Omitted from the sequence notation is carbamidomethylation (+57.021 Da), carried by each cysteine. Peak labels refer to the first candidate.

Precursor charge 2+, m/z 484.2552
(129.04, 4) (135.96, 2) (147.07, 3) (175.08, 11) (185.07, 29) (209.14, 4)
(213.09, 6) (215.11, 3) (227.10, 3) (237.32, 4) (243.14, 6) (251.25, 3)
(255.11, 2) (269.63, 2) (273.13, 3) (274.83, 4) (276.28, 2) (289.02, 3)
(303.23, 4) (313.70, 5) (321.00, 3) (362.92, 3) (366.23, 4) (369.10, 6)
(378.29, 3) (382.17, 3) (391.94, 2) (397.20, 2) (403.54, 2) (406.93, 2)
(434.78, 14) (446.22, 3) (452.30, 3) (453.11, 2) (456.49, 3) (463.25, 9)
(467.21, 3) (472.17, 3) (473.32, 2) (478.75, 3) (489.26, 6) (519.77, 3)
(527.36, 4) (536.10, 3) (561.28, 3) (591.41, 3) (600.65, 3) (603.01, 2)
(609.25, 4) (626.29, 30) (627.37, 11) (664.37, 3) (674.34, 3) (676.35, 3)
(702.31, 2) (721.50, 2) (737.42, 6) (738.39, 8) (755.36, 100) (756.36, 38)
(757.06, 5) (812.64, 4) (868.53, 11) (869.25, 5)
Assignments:
755.36  y5
756.36  y5+i
626.29  y4
185.07  a2
434.78  y6(2+)
868.53  y6
627.37  y4+i
175.08  y1
463.25  y3
738.39  y5-NH3
737.42  y5-H2O
213.09  b2
609.25  y4-NH3
303.23  y2
446.22  y3-NH3
Match: VIEYCKR
Match confidence: 99%
PTMs: only the fixed ones | Molecular formula: C42H70N12O12S | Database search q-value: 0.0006 | Order taken from the database: none

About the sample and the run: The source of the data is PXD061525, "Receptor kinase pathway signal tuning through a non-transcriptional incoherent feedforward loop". The specimen is from Arabidopsis thaliana. Conditions of this sample: treatment: CLE45 peptide; material: roots; dose: 20 nM; time: 3 h treatment; extract: anti-GFP immunoprecipitate, gel lane 15-250 kDa. Proteins were cut into peptides with trypsin. The mass spectrometer was Orbitrap Fusion. Low-resolution MS/MS; allow 0.5 m/z on fragment masses.